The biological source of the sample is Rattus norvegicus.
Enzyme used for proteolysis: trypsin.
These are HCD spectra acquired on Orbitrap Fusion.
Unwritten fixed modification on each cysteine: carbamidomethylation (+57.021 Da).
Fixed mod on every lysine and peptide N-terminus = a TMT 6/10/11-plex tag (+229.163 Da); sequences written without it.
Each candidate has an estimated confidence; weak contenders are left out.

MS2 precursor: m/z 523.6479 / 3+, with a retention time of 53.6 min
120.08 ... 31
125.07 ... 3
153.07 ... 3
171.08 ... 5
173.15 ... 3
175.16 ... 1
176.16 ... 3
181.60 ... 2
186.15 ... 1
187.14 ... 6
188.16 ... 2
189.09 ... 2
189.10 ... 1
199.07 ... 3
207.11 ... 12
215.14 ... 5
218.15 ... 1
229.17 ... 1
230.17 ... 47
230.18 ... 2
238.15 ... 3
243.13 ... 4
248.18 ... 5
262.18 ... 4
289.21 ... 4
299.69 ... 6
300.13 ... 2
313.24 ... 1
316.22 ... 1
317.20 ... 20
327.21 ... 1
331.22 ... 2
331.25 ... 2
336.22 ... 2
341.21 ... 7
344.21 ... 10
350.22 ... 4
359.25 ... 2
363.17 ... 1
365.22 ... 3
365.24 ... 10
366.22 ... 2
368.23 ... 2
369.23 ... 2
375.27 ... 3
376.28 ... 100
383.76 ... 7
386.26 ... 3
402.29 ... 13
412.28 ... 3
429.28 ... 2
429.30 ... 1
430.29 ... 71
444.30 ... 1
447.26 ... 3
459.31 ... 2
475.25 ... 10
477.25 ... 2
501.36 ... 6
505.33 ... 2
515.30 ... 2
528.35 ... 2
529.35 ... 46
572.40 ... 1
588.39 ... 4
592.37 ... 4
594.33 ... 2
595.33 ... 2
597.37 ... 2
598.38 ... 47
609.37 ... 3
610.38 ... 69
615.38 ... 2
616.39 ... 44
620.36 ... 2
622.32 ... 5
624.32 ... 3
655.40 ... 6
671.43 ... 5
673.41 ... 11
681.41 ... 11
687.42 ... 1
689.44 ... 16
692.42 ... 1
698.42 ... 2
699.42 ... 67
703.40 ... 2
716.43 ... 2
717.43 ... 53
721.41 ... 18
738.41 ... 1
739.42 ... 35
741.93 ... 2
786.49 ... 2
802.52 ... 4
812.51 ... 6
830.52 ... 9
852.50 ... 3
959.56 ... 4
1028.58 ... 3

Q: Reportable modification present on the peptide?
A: Negative.

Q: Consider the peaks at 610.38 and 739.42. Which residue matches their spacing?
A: The match is glutamate (E): gap 129.04, residue mass 129.04.

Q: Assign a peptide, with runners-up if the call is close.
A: SIVSTLESFK
Chance of being right: 99%

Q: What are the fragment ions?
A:
m/z 120.08: Imm-F
m/z 171.08: internal-ST-H2O
m/z 187.14: internal-TL-CO
m/z 189.09: internal-ST
m/z 215.14: internal-TL
m/z 230.17: whole tag
m/z 243.13: internal-LE
m/z 262.18: y2++
m/z 289.21: a1+
m/z 317.20: b1+
m/z 359.25: y1-NH3+
m/z 376.28: y1+
m/z 402.29: a2+
m/z 412.28: b2-H2O+
m/z 430.29: b2+
m/z 501.36: a3+
m/z 505.33: y2-H2O+
m/z 529.35: b3+
m/z 588.39: a4+
m/z 592.37: y3-H2O+
m/z 598.38: b4-H2O+
m/z 610.38: y3+
m/z 616.39: b4+
m/z 689.44: a5+
m/z 699.42: b5-H2O+
m/z 717.43: b5+
m/z 721.41: y4-H2O+
m/z 739.42: y4+
m/z 802.52: a6+
m/z 812.51: b6-H2O+
m/z 830.52: b6+
m/z 852.50: y5+
m/z 959.56: b7+
m/z 1028.58: b8-H2O+